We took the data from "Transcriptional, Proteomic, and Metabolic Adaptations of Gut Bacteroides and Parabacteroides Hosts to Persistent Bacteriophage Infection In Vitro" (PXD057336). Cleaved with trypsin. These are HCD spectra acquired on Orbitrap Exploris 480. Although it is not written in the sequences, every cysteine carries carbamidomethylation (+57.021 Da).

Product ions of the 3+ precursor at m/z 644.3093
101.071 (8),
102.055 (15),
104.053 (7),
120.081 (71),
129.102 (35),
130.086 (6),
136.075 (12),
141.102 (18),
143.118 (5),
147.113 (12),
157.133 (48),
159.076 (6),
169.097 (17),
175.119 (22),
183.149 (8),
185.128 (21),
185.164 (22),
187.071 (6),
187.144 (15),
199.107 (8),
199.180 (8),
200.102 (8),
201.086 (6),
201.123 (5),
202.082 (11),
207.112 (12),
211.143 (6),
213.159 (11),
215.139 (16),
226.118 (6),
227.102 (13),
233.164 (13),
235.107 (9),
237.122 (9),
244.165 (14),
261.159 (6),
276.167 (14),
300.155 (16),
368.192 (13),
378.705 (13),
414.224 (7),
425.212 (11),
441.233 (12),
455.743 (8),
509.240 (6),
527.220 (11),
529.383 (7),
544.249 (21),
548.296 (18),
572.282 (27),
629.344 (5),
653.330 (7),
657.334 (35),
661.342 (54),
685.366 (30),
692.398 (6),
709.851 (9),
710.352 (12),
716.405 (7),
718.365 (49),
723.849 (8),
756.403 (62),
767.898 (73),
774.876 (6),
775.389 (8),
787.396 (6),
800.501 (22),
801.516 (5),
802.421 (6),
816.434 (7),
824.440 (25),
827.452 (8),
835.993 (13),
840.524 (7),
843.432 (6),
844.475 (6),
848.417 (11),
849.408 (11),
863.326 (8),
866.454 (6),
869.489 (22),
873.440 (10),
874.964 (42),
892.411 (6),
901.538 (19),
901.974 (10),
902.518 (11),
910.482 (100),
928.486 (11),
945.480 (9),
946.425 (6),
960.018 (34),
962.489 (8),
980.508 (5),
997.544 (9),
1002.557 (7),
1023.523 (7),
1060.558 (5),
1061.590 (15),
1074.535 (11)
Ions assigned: Q immonium (101.071), E immonium (102.055), F immonium (120.081), Y immonium (136.075), y1 (175.119), b2 (202.082), y6^2 (378.705), y3 (425.212), y4 (572.282), y5 (685.366), y6 (756.403), y7 (869.489), y8 (997.544)
Possible identities:
- SNTDTGSAEAQIALFSYR, 99%
Modifications: none
Chemical formula: C82H127N23O31
Monoisotopic mass: 1929.9068 Da
Share of listed intensity explained: 20%
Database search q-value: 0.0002
Species: Bacteroides intestinalis
Observed mass: 1929.906 Da
Order taken from the database: S1-N2, T3-A10, S16-Y17